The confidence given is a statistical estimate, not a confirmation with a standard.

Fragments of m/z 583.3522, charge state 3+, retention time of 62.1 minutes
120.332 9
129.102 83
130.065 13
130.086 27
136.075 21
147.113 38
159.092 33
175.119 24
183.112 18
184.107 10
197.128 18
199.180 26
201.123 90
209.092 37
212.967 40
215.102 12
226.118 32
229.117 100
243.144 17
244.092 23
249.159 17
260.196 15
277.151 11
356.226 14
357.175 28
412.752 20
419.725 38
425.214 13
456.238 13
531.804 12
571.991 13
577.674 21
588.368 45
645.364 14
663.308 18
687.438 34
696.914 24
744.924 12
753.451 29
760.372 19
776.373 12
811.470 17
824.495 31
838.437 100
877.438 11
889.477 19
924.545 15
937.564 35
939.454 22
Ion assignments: 147.113: y1; 260.196: y2; 588.368: y6; 687.438: y7; 824.495: y8; 412.752: y8^2; 696.914: y13^2; 753.451: y14^2; 243.144: b2; 356.226: b3; 811.470: b7; 924.545: b8; 744.924: b14^2; 129.102: y1-H2O; 130.086: y1-NH3; 226.118: b2-NH3; 577.674: parent-NH3^3; 357.175: internal LDQ
Interpretation: NKLDQIVIHVGALSLK
Match probability: 0.99
Mass error: -0.5 ppm
Share of listed intensity explained: 37%
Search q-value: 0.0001
Protein match: N-acetylneuraminate lyase (NPL, Q29RY9)
Position in protein: 76-91
Precursor neutral mass: 1747.035 Da

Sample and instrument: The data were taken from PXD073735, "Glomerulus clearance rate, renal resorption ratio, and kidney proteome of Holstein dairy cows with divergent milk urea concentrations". Sample organism: Bos taurus. Sample details: strain: German Holstein; material: kidney cortex and medulla; medium: total mixed ration, 15% crude protein. The sample was digested using trypsin. Note that the instrument was Q Exactive HF.